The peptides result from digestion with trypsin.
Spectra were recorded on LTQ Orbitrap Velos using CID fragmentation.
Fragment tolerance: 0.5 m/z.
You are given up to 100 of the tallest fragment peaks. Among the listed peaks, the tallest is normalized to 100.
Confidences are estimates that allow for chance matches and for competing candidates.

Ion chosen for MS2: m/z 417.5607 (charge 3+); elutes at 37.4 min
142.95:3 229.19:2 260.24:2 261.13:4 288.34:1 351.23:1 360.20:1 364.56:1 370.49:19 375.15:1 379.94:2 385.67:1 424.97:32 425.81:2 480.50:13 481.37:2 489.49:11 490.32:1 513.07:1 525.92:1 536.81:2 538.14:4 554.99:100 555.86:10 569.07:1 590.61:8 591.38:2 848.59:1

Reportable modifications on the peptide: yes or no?
No modification to report.

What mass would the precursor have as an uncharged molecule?
1249.660 Da, found by subtracting 1.00728 from the m/z and multiplying the difference by 3.

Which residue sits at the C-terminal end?
Arginine (R).

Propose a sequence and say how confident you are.
1. AAMEPNVIHIR | 0.99

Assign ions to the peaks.
y4 at 538.14; y8(2+) at 489.49; y9(2+) at 554.99; y9(3+) at 370.49; y10(2+) at 590.61; b2 at 142.95; y3 or y7(2+) at 424.97; y8-H2O(2+) or y8-NH3(2+) at 480.50

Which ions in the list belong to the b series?
b2.

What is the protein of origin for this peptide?
Polycystin family receptor for egg jelly (A0A8D0Z542), residues 279 to 289; it is shared, with other genes numbering 3.

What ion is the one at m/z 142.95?
m/z 142.95 is assigned as b2, that is, the first 2 residues (AA), charge 1+.